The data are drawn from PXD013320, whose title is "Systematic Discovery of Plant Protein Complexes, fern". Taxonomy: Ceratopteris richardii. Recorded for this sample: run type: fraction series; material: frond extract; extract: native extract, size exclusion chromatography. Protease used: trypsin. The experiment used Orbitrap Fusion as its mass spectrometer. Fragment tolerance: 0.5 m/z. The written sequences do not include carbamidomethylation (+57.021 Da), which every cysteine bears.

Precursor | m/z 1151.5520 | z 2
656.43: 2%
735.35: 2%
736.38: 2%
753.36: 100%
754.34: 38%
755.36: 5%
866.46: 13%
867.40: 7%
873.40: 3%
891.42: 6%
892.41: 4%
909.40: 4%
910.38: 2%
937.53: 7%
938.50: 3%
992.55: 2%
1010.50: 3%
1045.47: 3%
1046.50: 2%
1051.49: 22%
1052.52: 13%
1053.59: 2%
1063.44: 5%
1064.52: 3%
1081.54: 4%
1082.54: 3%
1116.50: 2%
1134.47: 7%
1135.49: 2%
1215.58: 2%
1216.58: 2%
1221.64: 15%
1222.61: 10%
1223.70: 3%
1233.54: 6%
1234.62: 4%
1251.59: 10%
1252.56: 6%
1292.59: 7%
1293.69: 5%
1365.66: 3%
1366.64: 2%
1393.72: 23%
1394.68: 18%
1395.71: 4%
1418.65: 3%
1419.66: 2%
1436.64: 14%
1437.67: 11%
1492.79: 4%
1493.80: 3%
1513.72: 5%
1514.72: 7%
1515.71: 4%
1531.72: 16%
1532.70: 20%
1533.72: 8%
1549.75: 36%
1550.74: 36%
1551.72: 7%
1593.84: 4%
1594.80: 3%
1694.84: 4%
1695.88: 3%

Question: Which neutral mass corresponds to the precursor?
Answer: A neutral mass of 2301.089 Da follows from (m/z − 1.00728) × 2.

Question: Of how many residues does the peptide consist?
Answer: Peptide length = 23 residues.

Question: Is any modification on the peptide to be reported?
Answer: None to report.

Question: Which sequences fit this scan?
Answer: DGSGQYTTVTAAVNAIPSSYSGR
Estimated confidence: firm

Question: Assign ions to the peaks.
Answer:
mz,ion
656.43,y6
753.36,y7
866.46,y8
937.53,y9
1051.49,y10
1221.64,y12
1292.59,y13
1393.72,y14
1492.79,y15
1593.84,y16
1694.84,y17
909.40,b9
1010.50,b10
1081.54,b11
1251.59,b13
1365.66,b14
1436.64,b15
1549.75,b16
735.35,y7-H2O
891.42,b9-H2O
1063.44,b11-H2O
1134.47,b12-H2O
1233.54,b13-H2O
1418.65,b15-H2O
1531.72,b16-H2O
1532.70,b16-NH3
754.34,y7 iso1
867.40,y8 iso1
910.38,b9 iso1
938.50,y9 iso1
1052.52,y10 iso1
1082.54,b11 iso1
1222.61,y12 iso1
1252.56,b13 iso1
1293.69,y13 iso1
1366.64,b14 iso1
1394.68,y14 iso1
1437.67,b15 iso1
1493.80,y15 iso1
1533.72,b16-NH3 iso1
1550.74,b16 iso1
1594.80,y16 iso1
1695.88,y17 iso1

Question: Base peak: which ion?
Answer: Identity of m/z 753.36: y7 - the last 7 residues (PSSYSGR), charge 1+.

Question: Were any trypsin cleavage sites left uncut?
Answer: Zero.